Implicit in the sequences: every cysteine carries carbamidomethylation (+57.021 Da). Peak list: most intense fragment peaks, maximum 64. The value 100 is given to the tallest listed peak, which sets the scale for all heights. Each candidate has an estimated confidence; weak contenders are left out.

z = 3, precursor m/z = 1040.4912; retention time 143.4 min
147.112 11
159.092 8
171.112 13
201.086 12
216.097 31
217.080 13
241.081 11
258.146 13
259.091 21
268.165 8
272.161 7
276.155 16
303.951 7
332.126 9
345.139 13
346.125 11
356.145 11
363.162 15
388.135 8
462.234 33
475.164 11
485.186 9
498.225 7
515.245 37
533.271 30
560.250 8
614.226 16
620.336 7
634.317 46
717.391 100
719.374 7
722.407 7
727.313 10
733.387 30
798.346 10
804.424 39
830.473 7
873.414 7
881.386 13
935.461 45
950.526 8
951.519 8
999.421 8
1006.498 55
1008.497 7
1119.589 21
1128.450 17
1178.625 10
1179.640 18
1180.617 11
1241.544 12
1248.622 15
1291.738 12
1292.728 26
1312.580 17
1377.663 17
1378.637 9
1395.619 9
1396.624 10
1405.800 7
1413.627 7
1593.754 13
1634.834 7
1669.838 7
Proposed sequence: AVTNEPEEEELATLSEEEIAMAVTAWEK - 0.99
Modified residues: none
Intensity explained: 64%
Backbone bonds with an ion: 21 of 27
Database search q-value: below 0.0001
Source protein: Methionine--tRNA ligase, cytoplasmic (MARS1, P56192)
Taxon: Homo sapiens
Measured neutral mass: 3118.452 Da
Order not shown by the fragments: A1-V2, N4-E5, P6-E9, S15-E16
Peak identities:
147.112: y1 +K
276.155: y2 +E
462.234: y3 +W
533.271: y4 +A
634.317: y5 +T
733.387: y6 +V
804.424: y7 +A
935.461: y8 +M
1006.498: y9 +A
1119.589: y10 +I
1248.622: y11 +E
1377.663: y12 +E
1593.754: y14 +SE
171.112: b2 +AV
272.161: b3 +T
515.245: b5 +NE
999.421: b9
1128.450: b10 +E
1241.544: b11 +L
1312.580: b12 +A
1413.627: b13 +T
258.146: y2-H2O
498.225: b5-NH3
1395.619: b13-H2O
1396.624: b13-NH3
217.080: int(SE)
241.081: int(EE-H2O)
259.091: int(EE)
345.139: int(TNE)
346.125: int(SEE)
356.145: int(EPE)
388.135: int(EEE)
475.164: int(SEEE)
485.186: int(EPEE)
614.226: int(PEEEE)
727.313: int(PEEEEL)
159.092: imm W
Probably co-isolated: TNFFLLLQAVNSHCFPAFLAIPPTQFK (3+, m/z 1041.22): b2 216.097, b3 363.162, y5 620.336, y6 717.391, y7 830.473

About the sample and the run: Species sampled: Homo sapiens. Recorded for this sample: material: primary meningeal cells; extract: tryptic digest, total proteome. Proteins were digested with trypsin. What were the spectra measured on? Q Exactive HF.